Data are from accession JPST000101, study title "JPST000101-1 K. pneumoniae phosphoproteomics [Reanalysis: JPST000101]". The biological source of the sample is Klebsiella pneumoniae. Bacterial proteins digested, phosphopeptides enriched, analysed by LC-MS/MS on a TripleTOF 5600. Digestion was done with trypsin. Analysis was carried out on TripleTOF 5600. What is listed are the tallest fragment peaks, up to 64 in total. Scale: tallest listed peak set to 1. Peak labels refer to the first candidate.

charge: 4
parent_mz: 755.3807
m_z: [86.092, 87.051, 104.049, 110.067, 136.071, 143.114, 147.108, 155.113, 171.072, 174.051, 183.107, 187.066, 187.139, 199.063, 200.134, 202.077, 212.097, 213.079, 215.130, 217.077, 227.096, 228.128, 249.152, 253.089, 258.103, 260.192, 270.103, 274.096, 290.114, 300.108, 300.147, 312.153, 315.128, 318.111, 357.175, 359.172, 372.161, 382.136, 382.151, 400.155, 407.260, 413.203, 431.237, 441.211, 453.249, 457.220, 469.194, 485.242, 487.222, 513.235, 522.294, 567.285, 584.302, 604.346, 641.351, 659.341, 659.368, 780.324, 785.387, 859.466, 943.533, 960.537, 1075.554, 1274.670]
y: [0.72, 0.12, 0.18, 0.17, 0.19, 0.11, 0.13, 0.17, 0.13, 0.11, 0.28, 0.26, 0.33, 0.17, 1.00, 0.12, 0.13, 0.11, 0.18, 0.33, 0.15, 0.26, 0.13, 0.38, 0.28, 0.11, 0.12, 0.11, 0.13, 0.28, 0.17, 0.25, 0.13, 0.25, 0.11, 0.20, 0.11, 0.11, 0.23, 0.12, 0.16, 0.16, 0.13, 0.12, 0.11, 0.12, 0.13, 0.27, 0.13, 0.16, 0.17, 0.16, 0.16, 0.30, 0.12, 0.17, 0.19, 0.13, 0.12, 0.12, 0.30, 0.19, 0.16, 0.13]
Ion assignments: [(407.260, "y3 +FIK"), (522.294, "y4 +D"), (659.341, "y5 +H"), (859.466, "y7 +SI"), (1075.554, "y9 +DT"), (485.242, "b5"), (584.302, "b6 +V"), (785.387, "b8 +NS"), (641.351, "y5-H2O"), (567.285, "b6-NH3")]
Top candidate: NIADAVNSVLTDTIADMAQDTSIHDFIK [fairly confident, 90%]
Chemical formula: C129H208N34O47S
Calculated monoisotopic mass: 3017.4652 Da
Precursor error: +9.4 ppm
Share of listed intensity explained: 13%
Bond coverage: 8 of 27
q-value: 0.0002